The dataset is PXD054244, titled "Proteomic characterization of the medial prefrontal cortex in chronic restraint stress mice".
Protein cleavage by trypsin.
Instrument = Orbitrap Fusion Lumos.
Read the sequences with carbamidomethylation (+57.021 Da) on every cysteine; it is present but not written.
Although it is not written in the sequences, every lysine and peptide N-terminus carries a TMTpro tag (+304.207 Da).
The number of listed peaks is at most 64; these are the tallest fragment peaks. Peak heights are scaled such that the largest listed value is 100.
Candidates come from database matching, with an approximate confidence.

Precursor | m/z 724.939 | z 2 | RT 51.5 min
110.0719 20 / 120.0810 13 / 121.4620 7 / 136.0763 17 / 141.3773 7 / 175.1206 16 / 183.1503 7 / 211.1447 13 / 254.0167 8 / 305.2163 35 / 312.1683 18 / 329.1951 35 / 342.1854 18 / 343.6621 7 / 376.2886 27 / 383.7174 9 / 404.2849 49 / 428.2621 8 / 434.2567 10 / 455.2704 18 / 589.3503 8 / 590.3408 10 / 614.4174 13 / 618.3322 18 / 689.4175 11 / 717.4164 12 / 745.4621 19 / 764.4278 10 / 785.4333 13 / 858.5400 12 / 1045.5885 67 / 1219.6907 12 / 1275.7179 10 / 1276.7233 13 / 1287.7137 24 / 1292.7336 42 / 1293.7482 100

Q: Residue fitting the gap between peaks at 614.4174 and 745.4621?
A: The peaks are 131.0447 apart, matching methionine (M) with residue mass 131.0405.

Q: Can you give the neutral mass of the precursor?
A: Taking the proton mass 1.00728 off the m/z and then multiplying by 2 gives 1447.863 Da.

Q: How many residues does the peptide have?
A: Residue count: 10.

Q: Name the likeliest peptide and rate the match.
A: VPLMLYVPGR
Conf.: 0.99

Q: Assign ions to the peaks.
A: y1 at 175.1206, y3 at 329.1951, y4 at 428.2621, y9 at 1045.5885, b1 at 404.2849, b3 at 614.4174, b4 at 745.4621, b5 at 858.5400, y3-NH3 at 312.1683, a1 at 376.2886, int. PLM at 342.1854, int. PLML at 455.2704, int. PLMLY at 618.3322, Y immonium at 136.0763, intact tag at 305.2163

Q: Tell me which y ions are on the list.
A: y1, y3, y4 and y9.

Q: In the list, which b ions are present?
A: b1, b3, b4 and b5.

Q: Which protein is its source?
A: Iduronate 2-sulfatase (Ids, Q08890), residues 359 to 368.

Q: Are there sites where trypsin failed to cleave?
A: None present.